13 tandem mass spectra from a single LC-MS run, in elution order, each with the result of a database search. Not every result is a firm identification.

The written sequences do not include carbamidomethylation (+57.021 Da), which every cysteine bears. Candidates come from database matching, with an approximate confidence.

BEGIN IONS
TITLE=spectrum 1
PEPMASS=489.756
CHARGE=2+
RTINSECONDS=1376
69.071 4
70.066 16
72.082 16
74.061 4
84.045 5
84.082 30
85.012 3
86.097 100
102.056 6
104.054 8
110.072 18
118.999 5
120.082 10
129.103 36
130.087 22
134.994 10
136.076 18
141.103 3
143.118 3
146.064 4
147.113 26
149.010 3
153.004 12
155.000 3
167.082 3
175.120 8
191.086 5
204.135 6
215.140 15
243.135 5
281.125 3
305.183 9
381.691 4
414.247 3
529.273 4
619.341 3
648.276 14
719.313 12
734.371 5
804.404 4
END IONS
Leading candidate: NRFDDAIK
Confidence: 90%
PTMs: none
Molecular formula: C42H67N13O14
Protein's organism: Kuenenia stuttgartiensis
Order not shown by the fragments: N1-D5
Peaks accounted for:
84.082: immonium K-NH3
86.097: immonium L/I
120.082: immonium F
129.103: y1-H2O
130.087: y1-NH3
147.113: y1
648.276: b5
719.313: b6

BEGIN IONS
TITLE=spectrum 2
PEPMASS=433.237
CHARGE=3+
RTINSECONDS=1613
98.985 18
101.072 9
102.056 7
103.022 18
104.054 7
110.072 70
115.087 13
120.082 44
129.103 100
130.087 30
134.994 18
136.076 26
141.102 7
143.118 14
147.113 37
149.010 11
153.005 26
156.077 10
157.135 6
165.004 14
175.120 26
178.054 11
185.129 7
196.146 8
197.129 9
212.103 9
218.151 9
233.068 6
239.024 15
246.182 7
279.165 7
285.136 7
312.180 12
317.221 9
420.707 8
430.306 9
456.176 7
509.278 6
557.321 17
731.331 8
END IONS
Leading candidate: KPNEDFHLAVK
Confidence: 99%
PTMs: none
Molecular formula: C59H92N16O17
Protein's organism: Kuenenia stuttgartiensis
Order not shown by the fragments: K1-F6
Peaks accounted for:
102.056: immonium E
110.072: immonium H
120.082: immonium F
129.103: y1-H2O
130.087: y1-NH3
147.113: y1
246.182: y2
317.221: y3
430.306: y4
456.176: int PNED
731.331: b6

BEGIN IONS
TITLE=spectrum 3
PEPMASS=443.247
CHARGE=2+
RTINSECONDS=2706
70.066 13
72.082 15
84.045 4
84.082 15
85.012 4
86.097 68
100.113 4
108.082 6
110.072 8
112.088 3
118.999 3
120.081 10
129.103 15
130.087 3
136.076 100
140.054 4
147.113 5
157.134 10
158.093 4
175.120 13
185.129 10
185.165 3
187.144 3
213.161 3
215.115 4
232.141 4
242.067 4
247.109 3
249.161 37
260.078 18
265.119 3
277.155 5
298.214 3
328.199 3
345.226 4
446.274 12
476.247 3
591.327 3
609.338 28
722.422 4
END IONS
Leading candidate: YLYTIGR
Confidence: 99%
PTMs: none
Molecular formula: C42H64N10O11
Protein's organism: Kuenenia stuttgartiensis
Order not shown by the fragments: none
Peaks accounted for:
86.097: immonium L/I
112.088: immonium R-NH3
136.076: immonium Y
158.093: y1-NH3
175.120: y1
215.115: y2-NH3
232.141: y2
247.109: int YT-H2O
249.161: a2
265.119: int YT
277.155: b2
328.199: y3-NH3
345.226: y3
446.274: y4
591.327: y5-H2O
609.338: y5
722.422: y6

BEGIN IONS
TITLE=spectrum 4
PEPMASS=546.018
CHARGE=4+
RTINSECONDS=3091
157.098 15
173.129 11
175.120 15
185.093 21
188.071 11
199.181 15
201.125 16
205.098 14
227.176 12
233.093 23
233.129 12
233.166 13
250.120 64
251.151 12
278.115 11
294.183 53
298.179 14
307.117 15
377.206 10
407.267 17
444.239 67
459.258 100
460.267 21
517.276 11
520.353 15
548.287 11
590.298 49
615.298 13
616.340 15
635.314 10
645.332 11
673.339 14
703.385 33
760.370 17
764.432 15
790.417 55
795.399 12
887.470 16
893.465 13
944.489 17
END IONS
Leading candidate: NYADKYHHMKEEDILFK
Confidence: 99%
PTMs: none
Molecular formula: C99H145N25O29S
Protein's organism: Kuenenia stuttgartiensis
Order not shown by the fragments: N1-Y2, A3-K5, Y6-H7, H8-K10, E12-D13, F16-K17
Peaks accounted for:
250.120: a2
278.115: b2
294.183: y2
407.267: y3
520.353: y4
635.314: y15^3+
645.332: y10^2+
764.432: y6
795.399: y12^2+
893.465: y7

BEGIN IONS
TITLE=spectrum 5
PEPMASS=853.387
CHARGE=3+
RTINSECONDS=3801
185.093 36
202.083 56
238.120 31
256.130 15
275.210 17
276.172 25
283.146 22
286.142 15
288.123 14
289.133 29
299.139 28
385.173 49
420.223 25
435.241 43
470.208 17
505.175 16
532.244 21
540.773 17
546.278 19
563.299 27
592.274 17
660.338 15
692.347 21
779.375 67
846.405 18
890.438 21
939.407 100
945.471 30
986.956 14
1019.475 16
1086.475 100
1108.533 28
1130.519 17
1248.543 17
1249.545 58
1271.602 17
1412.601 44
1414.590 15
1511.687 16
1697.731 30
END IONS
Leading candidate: NSPSAEFKGEVYYFCSEQCKK
Confidence: 99%
PTMs: only the fixed ones
Molecular formula: C112H164N28O37S2
Protein's organism: Kuenenia stuttgartiensis
Order not shown by the fragments: N1-S2, S4-E6, F7-K8, G9-E10
Peaks accounted for:
185.093: int SP
202.083: b2
238.120: int PSA-H2O
256.130: int PSA
275.210: y2
276.172: int FK
286.142: int GEV
288.123: int SAE
289.133: int CK
299.139: b3
385.173: int PSAE
435.241: y3
470.208: y7^2+
505.175: int CSEQ
532.244: int PSAEF
546.278: y4-NH3
563.299: y4
660.338: int PSAEFK
692.347: y5
779.375: y6
939.407: y7
986.956: y15^2+
1086.475: y8
1130.519: y18^2+
1249.545: y9
1412.601: y10
1511.687: y11
1697.731: y13

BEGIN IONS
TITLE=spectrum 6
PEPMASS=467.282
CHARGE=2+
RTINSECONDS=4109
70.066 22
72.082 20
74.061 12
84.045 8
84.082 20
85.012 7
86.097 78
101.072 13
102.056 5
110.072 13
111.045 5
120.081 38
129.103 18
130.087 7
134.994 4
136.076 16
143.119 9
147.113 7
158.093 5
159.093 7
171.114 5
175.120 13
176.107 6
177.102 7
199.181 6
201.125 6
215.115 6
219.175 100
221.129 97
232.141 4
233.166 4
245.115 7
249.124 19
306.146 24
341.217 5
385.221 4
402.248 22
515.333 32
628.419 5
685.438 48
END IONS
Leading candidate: TFGIIGLGR
Confidence: 99%
PTMs: none
Molecular formula: C43H72N12O11
Protein's organism: Kuenenia stuttgartiensis
Order not shown by the fragments: T1-F2, G6-L7
Peaks accounted for:
74.061: a1
86.097: immonium L/I
120.081: immonium F
143.119: int GI-CO
158.093: y1-NH3
171.114: int GI
175.120: y1
215.115: y2-NH3
221.129: a2
232.141: y2
249.124: b2
306.146: b3
341.217: int GIIG
385.221: y4-NH3
402.248: y4
515.333: y5
628.419: y6
685.438: y7

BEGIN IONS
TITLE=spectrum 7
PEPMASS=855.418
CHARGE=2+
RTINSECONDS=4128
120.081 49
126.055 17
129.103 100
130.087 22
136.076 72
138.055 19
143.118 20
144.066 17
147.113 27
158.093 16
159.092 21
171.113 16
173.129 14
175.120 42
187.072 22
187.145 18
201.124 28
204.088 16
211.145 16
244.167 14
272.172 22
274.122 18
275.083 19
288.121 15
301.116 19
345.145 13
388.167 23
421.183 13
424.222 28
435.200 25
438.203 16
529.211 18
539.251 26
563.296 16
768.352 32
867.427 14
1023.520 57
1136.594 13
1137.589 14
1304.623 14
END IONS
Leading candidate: GENCLIGVVTQDNYK
Confidence: 99%
PTMs: only the fixed ones
Molecular formula: C72H116N20O26S
Protein's organism: Kuenenia stuttgartiensis
Order not shown by the fragments: G1-E2, C4-L5, G7-V8, T10-Q11, N13-Y14
Peaks accounted for:
129.103: y1-H2O
130.087: y1-NH3
136.076: immonium Y
147.113: y1
187.072: b2
301.116: b3
345.145: int TQD
388.167: int NCL
424.222: y3
539.251: y4
768.352: y6
867.427: y7
1023.520: y9
1136.594: y10
1137.589: y10 iso1

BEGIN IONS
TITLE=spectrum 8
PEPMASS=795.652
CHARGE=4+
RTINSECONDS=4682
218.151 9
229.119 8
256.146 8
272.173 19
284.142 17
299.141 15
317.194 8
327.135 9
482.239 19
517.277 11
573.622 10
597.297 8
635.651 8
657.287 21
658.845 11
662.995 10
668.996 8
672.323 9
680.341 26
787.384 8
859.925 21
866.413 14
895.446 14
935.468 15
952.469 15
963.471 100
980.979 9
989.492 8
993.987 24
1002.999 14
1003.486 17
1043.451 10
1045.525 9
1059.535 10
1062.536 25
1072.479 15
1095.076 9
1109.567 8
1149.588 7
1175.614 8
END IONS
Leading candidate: EREVGRPNHLQSWEANTIVPWYAEAAR
Confidence: 60%
Alternatives: EREVGRPNHIQSWEANTIVPWYAEAAR (25%)
Peaks accounted for, assuming the first:
229.119: int EV
256.146: int PW-CO
284.142: int PW
317.194: y3
482.239: y8^2+
517.277: y5
573.622: b14^3+
597.297: b15^3+
658.845: b11^2+
668.996: b17^3+
680.341: y6
787.384: y14-NH3^2+
859.925: b14^2+
866.413: y7
895.446: b15^2+
952.469: b16^2+
963.471: y8
993.987: b17-H2O^2+
1002.999: b17^2+
1045.525: y9-NH3
1059.535: b18^2+
1062.536: y9
1175.614: y10

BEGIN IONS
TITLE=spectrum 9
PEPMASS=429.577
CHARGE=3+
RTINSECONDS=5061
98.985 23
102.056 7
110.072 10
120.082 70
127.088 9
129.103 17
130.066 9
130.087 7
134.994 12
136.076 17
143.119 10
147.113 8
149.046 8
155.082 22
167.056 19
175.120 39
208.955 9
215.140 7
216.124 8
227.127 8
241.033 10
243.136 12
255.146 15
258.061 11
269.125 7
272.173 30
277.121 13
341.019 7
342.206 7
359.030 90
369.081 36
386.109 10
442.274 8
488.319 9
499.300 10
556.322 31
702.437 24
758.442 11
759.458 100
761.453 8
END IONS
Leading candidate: ELVFEIGGGIPR
Confidence: 99%
PTMs: none
Molecular formula: C59H95N15O17
Order not shown by the fragments: E1-L2, F4-I6, G9-I10
Peaks accounted for:
102.056: a1
120.082: immonium F
175.120: y1
215.140: a2
243.136: b2
255.146: y2-NH3
272.173: y2
342.206: b3
442.274: y4
499.300: y5
556.322: y6

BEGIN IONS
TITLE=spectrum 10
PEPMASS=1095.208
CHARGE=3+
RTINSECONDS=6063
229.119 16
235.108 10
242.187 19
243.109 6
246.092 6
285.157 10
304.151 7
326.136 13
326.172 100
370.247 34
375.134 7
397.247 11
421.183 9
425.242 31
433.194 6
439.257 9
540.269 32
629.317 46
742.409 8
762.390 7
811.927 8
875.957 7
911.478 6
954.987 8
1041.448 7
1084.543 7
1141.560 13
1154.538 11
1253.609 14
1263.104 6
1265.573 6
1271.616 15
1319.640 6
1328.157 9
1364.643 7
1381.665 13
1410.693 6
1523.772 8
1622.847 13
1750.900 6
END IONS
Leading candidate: IKQPEDDIDREALVQASMQNMELPVEVDA
Confidence: 99%
PTMs: none
Molecular formula: C138H227N37O51S2
Order not shown by the fragments: I1-K2, P4-A12, M18-Q19, M21-E22, P24-V25, V27-A29
Peaks accounted for:
229.119: int DI
242.187: b2
243.109: int QN
246.092: int NM
304.151: y3
326.172: int PVE
370.247: b3
375.134: int NME
425.242: int PVEV
433.194: y4
439.257: int ELPV
540.269: int PVEVD
629.317: y6
742.409: y7
762.390: b13^2+
811.927: b14^2+
875.957: b15^2+
911.478: b16^2+
954.987: b17^2+
1084.543: b19^2+
1141.560: b20^2+
1263.104: b22-NH3^2+
1271.616: b22^2+
1319.640: b23-NH3^2+
1328.157: b23^2+
1410.693: b12
1523.772: b13
1622.847: b14
1750.900: b15

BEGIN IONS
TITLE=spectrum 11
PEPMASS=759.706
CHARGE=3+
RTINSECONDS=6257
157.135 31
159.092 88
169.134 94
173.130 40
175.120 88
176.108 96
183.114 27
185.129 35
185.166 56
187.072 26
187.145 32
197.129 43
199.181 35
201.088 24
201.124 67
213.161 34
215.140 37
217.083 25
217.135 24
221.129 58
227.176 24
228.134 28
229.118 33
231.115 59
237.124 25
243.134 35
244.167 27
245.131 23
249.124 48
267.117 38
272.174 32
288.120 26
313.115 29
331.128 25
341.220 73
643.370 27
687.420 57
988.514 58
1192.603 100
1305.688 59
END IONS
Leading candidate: FTMYNDTVIGFGEDGKEVVR
Confidence: 90%
PTMs: none
Molecular formula: C101H153N25O33S
Protein's organism: Kuenenia stuttgartiensis
Order not shown by the fragments: F1-T2, M3-V8, G10-F11, G12-D14, G15-V19
Peaks accounted for:
175.120: y1
221.129: a2
231.115: b2-H2O
249.124: b2
313.115: int NDT-H2O
331.128: int NDT
687.420: y6
988.514: y9
1192.603: y11
1305.688: y12

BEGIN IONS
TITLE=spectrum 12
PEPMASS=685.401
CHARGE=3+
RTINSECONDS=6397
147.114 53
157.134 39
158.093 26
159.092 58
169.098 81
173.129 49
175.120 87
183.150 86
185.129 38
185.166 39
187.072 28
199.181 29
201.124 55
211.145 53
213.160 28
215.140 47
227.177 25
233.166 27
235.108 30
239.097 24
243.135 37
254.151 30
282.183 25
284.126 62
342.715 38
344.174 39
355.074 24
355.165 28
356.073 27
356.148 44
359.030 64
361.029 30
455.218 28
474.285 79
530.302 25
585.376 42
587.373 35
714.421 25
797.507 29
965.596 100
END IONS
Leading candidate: IASLSFLIEDPALPIIWR
Confidence: 90%
PTMs: none
Molecular formula: C99H156N22O25
Order not shown by the fragments: I1-A2, S3-D10, P11-A12, I16-W17
Peaks accounted for:
157.134: a2
158.093: y1-NH3
159.092: immonium W
175.120: y1
185.129: b2
254.151: b3-H2O
282.183: int PAL
284.126: int DPA
342.715: y5^2+
344.174: y2-NH3
455.218: int IEDP
474.285: y3
587.373: y4
714.421: b7-H2O
797.507: y6
965.596: y8

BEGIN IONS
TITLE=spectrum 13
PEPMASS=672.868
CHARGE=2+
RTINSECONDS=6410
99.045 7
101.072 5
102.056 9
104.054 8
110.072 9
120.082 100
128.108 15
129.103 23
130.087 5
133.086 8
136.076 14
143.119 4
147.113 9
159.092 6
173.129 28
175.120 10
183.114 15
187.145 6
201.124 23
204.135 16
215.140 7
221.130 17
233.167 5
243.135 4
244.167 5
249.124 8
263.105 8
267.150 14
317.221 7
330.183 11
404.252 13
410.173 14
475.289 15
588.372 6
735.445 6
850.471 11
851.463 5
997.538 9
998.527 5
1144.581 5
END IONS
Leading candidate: VTFFDFIASLGK
Confidence: 99%
PTMs: none
Molecular formula: C66H97N13O17
Protein's organism: Kuenenia stuttgartiensis
Order not shown by the fragments: V1-T2
Peaks accounted for:
120.082: immonium F
129.103: y1-H2O
130.087: y1-NH3
147.113: y1
173.129: a2
183.114: b2-H2O
201.124: b2
204.135: y2
221.130: int TF-CO
249.124: int TF
263.105: int FD
317.221: y3
330.183: b3-H2O
404.252: y4
410.173: int FFD
475.289: y5
588.372: y6
735.445: y7
850.471: y8
997.538: y9

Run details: Organisms in this study: Candidatus Kuenenia stuttgartensis and Candidatus Brocadia sapporoensis. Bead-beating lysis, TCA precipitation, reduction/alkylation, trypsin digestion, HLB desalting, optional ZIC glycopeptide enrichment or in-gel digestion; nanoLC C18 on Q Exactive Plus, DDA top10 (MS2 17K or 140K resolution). Experimental condition: material: enrichment culture biomass. Digest: trypsin. Dissociation method: HCD.